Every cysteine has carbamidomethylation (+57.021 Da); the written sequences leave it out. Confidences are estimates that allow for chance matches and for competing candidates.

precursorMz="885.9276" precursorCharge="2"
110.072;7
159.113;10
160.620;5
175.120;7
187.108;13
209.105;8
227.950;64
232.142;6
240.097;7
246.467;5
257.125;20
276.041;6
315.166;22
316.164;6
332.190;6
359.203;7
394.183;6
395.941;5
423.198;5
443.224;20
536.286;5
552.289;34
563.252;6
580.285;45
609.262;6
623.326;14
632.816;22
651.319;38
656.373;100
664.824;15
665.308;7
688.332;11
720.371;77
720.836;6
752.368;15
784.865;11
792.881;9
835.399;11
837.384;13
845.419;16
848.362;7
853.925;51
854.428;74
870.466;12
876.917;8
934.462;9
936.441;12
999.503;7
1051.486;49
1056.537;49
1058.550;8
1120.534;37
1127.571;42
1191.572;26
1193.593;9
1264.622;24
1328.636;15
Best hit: SVQQHAGEVDPVTTM[Oxidation]R, 99%
PTMs: oxidation on M15
Chemical formula: C72H119N23O27S
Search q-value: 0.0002
Source protein: Hydroxyacylglutathione hydrolase, mitochondrial (Hagh, A0A0A7HSI1)
Position in protein: 280-295
Peak identities: y(6)-CH4SO at 656.373, y(6) at 720.371, prec-CH4SO(2+) iso1 at 854.428, prec-CH4SO(2+) at 853.925, y(10)-CH4SO at 1056.537, b(10) at 1051.486, b(5) at 580.285, y(11)-CH4SO at 1127.571, b(6) at 651.319, y(10) at 1120.534, a(5) at 552.289, y(11) at 1191.572, y(12)-CH4SO(2+) at 632.816, b(3) at 315.166, internal QQ at 257.125, b(4) at 443.224, y(12)(2+) at 664.824, y(12) at 1328.636, y(5) at 623.326, b(8) at 837.384, b(2) at 187.108, b(9) at 936.441, y(8)-CH4SO at 870.466, y(7) at 835.399, a(2) at 159.113, y(14)(2+) at 792.881, y(8) at 934.462, internal HA at 209.105, prec-H2O(2+) at 876.917, y(3)-CH4SO at 359.203, immonium H at 110.072, y(1) at 175.120, b(5)-NH3 at 563.252, internal QQH at 394.183, y(3) at 423.198

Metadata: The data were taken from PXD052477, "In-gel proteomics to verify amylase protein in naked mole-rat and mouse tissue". The study covers Mus musculus and Heterocephalus glaber. Digested with trypsin. Data were collected with HCD fragmentation on Orbitrap Exploris 480.